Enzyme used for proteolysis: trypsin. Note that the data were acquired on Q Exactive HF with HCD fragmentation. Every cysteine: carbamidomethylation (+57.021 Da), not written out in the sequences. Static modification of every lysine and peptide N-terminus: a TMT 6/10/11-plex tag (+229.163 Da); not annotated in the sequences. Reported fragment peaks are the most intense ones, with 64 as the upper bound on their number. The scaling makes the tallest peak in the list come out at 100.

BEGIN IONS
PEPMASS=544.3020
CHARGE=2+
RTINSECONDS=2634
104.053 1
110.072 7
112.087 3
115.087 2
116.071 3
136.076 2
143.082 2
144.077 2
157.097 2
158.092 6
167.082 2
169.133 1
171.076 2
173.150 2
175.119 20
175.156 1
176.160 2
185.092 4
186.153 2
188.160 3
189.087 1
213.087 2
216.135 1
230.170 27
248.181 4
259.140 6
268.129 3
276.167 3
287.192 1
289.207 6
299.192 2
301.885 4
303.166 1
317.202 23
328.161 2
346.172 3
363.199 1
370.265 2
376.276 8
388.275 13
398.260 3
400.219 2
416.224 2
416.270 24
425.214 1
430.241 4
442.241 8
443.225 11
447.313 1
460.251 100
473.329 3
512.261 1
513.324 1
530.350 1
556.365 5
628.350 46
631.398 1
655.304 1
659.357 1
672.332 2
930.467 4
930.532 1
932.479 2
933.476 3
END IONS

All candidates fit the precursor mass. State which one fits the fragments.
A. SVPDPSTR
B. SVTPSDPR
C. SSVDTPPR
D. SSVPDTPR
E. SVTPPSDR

A, namely SVPDPSTR. Matching the b and y ions to the spectrum gives 9 for A, 4 for B, 2 for C, 2 for D and 4 for E.

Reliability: very strong
Fragment assignments: 112.087 is immonium R-NH3, 157.097 is internal-PS-CO, 158.092 is y1-NH3, 167.082 is internal-PS-H2O, 171.076 is internal-ST-H2O, 175.119 is y1, 185.092 is internal-PS, 189.087 is internal-ST, 213.087 is internal-PD, 230.170 is tag ion, 259.140 is y2-NH3, 276.167 is y2, 289.207 is a1, 317.202 is b1, 346.172 is y3-NH3, 363.199 is y3, 388.275 is a2, 398.260 is b2-H2O, 416.270 is b2, 442.241 is y4-H2O, 443.225 is y4-NH3, 460.251 is y4, 513.324 is b3, 628.350 is b4, 655.304 is y6-NH3, 672.332 is y6